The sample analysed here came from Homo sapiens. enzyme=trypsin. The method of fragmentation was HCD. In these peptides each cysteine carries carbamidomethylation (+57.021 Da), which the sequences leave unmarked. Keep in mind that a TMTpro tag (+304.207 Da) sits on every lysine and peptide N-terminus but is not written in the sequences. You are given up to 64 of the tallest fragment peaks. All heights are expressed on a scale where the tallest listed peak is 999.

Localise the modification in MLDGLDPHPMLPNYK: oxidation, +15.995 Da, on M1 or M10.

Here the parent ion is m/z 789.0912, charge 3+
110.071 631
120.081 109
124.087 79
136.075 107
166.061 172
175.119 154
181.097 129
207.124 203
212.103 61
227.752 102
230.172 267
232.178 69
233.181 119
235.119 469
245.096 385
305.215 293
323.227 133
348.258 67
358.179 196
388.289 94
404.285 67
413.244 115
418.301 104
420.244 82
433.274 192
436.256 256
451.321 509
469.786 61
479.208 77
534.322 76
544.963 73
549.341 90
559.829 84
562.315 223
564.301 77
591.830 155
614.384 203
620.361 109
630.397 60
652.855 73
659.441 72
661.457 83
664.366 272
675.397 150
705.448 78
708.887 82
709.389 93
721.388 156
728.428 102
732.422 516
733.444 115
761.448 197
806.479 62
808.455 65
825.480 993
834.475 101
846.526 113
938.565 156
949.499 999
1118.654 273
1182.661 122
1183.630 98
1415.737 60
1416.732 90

Site = M10; peptide = MLDGLDPHPM(+15.99)LPNYK. The ions b1 at 436.256, b3 at 664.366 and b6 at 949.499 fit M10 and not M1.

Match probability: 99%
Annotated peaks: imm H = 110.071, imm Y = 136.075, internal PH-CO = 207.124, internal PN = 212.103, internal PH = 235.119, internal PM(+15.99) = 245.096, cleaved tag = 305.215, internal PM(+15.99)L = 358.179, y4²⁺ = 413.244, b1 = 436.256, y1 = 451.321, y5²⁺ = 469.786, internal PHPM(+15.99) = 479.208, b2 = 549.341, y7-CH4SO²⁺ = 559.829, y7²⁺ = 591.830, y2 = 614.384, b3 = 664.366, y9²⁺ = 708.887, y9²⁺ iso1 = 709.389, b4 = 721.388, y3 = 728.428, a5 = 806.479, y4-NH3 = 808.455, y4 = 825.480, b5 = 834.475, y5 = 938.565, b6 = 949.499, y7-CH4SO = 1118.654, y7 = 1182.661